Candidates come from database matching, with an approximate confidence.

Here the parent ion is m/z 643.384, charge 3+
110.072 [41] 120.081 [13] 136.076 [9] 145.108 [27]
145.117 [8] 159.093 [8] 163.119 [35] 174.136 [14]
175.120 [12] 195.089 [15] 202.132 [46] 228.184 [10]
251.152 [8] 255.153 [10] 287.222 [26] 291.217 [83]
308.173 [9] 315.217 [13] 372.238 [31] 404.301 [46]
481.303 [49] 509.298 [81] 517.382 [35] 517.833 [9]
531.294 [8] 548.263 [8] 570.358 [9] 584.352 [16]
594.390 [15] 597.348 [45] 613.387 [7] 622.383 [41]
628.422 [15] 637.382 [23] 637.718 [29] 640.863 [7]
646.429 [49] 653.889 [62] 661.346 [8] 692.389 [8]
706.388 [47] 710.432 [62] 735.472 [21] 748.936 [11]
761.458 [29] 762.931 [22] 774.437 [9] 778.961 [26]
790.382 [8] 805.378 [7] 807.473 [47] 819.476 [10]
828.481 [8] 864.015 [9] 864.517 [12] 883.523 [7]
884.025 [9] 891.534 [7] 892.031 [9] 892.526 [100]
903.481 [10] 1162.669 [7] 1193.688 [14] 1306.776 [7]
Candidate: [+144.1021]-GIGHLLC[+57.0215]K[+144.1021]DELLK[+144.1021]
Certainty: 0.99
Not ruled out: -
PTMs: an iTRAQ 4-plex tag on the N-terminus, carbamidomethylation on C7, an iTRAQ 4-plex tag on K8 and an iTRAQ 4-plex tag on K13 | Calculated mass: 1927.1290 Da | Share of listed intensity explained: 77% | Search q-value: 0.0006 | Protein: D-glutamate cyclase, mitochondrial (DGLUCY, Q7Z3D6) | Location: 310-322 | Organism: Homo sapiens | Precursor neutral mass: 1927.130 Da | Stretches of unproven order: C7-K8
Peak identities:
y1	291.217
y2	404.301
y3	517.382
y4	646.429
y5	761.458
y7	1193.688
y7^2+	597.348
y8	1306.776
y8^2+	653.889
y9^2+	710.432
y10^2+	778.961
y11^2+	807.473
y12^2+	864.015
b1	202.132
b2	315.217
b3	372.238
b4	509.298
b4^2+	255.153
b5	622.383
b6	735.472
b8^2+	584.352
b10^2+	706.388
b11^2+	762.931
b12^2+	819.476
y4-H2O	628.422
a1	174.136
a2	287.222
a4	481.303
a5	594.390
parent-H2O^3+	637.382
parent-NH3^3+	637.718
internal GH	195.089
internal HL	251.152
internal IGH	308.173
internal C[+57.0215]K[+144.1021]D	548.263
internal LC[+57.0215]K[+144.1021]D	661.346
H immonium	110.072
intact tag	145.108
y12^2+ 13C	864.517

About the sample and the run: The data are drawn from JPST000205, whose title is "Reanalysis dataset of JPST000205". Organism(s): Homo sapiens. Quantitative proteomics comparing a metastatic clone of the colorectal cancer cell line HCT116 with its non-metastatic parent clone. Samples were iTRAQ 4-plex labelled (metastatic: 116/117. Sample details: strain: HCT116; material: cells; health: colorectal cancer; itraq mix: metastatic clone (116, 117) vs non-metastatic parent clone (114, 115). The digest was prepared with trypsin. Measurements were performed with LTQ Orbitrap Velos as the instrument.